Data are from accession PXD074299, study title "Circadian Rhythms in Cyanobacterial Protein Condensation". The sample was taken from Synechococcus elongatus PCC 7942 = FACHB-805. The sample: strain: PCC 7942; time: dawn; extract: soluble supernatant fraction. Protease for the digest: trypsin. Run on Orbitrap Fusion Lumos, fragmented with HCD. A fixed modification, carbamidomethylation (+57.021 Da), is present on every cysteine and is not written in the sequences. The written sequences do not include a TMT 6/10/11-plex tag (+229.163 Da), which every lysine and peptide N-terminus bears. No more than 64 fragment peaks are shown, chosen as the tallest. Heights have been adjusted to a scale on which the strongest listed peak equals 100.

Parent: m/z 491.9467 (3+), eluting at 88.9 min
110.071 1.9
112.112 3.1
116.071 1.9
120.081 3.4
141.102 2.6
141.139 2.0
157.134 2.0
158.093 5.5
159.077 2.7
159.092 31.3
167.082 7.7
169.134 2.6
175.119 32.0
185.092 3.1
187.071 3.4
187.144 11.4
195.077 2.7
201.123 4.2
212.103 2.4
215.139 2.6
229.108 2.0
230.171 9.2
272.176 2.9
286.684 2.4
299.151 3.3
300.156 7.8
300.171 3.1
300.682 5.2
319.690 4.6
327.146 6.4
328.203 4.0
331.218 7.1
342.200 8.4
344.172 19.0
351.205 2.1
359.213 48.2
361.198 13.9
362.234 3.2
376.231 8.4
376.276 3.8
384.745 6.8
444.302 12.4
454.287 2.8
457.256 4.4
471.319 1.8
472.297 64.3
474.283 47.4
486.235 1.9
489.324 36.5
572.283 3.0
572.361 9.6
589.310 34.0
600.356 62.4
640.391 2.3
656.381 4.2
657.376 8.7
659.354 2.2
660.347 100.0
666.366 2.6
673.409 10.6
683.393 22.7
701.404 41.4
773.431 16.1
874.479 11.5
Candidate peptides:
1. ELQTIADLWR - 99%
Modified residues: only the fixed ones; Theoretical neutral mass: 1472.8190 Da; Mass error: -0.5 ppm; Intensity explained: 80%; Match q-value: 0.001; Measured neutral mass: 1472.818 Da; Stretches of unproven order: none
Assigned peaks:
110.071 1.9 "?"
112.112 3.1 "?"
116.071 1.9 "?"
120.081 3.4 "?"
141.102 2.6 "?"
141.139 2.0 "?"
157.134 2.0 "?"
158.093 5.5 "y1-NH3"
159.077 2.7 "internal AD-CO"
159.092 31.3 "Imm-W"
167.082 7.7 "?"
169.134 2.6 "?"
175.119 32.0 "y1"
185.092 3.1 "?"
187.071 3.4 "internal AD"
187.144 11.4 "internal TI-CO"
195.077 2.7 "?"
201.123 4.2 "?"
212.103 2.4 "?"
215.139 2.6 "internal TI"
229.108 2.0 "?"
230.171 9.2 "whole tag"
272.176 2.9 "internal LW-CO"
286.684 2.4 "?"
299.151 3.3 "?"
300.156 7.8 "internal IAD"
300.171 3.1 "internal LW"
300.682 5.2 "?"
319.690 4.6 "?"
327.146 6.4 "?"
328.203 4.0 "?"
331.218 7.1 "a1"
342.200 8.4 "?"
344.172 19.0 "y2-NH3"
351.205 2.1 "?"
359.213 48.2 "b1"
361.198 13.9 "y2"
362.234 3.2 "?"
376.231 8.4 "?"
376.276 3.8 "?"
384.745 6.8 "?"
444.302 12.4 "a2"
454.287 2.8 "b2-H2O"
457.256 4.4 "y3-NH3"
471.319 1.8 "?"
472.297 64.3 "b2"
474.283 47.4 "y3"
486.235 1.9 "internal ADLW"
489.324 36.5 "?"
572.283 3.0 "y4-NH3"
572.361 9.6 "a3"
589.310 34.0 "y4"
600.356 62.4 "b3"
640.391 2.3 "?"
656.381 4.2 "?"
657.376 8.7 "?"
659.354 2.2 "?"
660.347 100.0 "y5"
666.366 2.6 "?"
673.409 10.6 "a4"
683.393 22.7 "b4-H2O"
701.404 41.4 "b4"
773.431 16.1 "y6"
874.479 11.5 "y7"